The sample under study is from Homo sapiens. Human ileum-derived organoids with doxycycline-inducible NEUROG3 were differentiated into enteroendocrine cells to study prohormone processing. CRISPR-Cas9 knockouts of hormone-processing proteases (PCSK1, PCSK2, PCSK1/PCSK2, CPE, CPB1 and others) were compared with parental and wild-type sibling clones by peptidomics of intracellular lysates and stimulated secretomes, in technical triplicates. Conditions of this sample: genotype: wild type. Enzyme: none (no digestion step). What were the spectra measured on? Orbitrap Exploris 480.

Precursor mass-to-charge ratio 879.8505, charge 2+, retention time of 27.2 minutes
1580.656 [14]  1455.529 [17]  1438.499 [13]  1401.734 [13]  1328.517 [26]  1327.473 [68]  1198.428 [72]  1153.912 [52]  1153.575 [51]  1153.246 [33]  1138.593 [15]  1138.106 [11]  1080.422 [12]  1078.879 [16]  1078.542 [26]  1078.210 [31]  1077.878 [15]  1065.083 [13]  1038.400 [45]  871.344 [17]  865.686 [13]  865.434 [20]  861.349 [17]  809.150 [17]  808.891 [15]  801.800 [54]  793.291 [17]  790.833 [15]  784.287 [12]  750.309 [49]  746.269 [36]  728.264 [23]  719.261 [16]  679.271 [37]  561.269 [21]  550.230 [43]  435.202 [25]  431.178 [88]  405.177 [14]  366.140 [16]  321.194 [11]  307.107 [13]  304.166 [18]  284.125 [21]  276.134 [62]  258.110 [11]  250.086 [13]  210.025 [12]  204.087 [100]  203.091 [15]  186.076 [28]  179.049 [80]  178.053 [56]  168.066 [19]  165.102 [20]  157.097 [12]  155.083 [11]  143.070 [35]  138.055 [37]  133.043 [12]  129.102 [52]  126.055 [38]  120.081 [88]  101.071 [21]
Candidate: GVFQEC[+57.0215]C[+57.0215]QAEDKGAC[+57.0215]
Estimated confidence: firm, 99%
Lower-ranked matches: none close
Modified residues: carbamidomethylation on C6, carbamidomethylation on C7 and carbamidomethylation on C15
Formula: C69H107N21O27S3
Calculated mass: 1757.6807 Da
Intensity explained: 56%
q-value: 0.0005
Source protein: Albumin (ALB, P02769)
Species: Bos taurus
Order taken from the database: G1-V2, C7-Q8
Peak annotations: imm Q = 101.07; imm F = 120.08; a2 = 129.10; imm C(cam) = 133.04; b2 = 157.10; y1 = 179.05; y2 = 250.09; internal QE = 258.11; internal FQ = 276.13; b3 = 304.17; y3 = 307.11; internal FQE = 405.18; y8-NH3^2 = 431.18; y4 = 435.20; y5 = 550.23; b5 = 561.27; y6 = 679.27; y12-H2O^2 = 719.26; y12^2 = 728.26; y7 = 750.31; b14^2 = 790.83; y13-NH3^2 = 793.29; y13^2 = 801.80; y8-NH3 = 861.35; precursor-NH3^2 = 871.34; y9 = 1038.40; b9 = 1080.42; y10 = 1198.43; y11 = 1327.47; y12-NH3 = 1438.50; y12 = 1455.53; b14 = 1580.66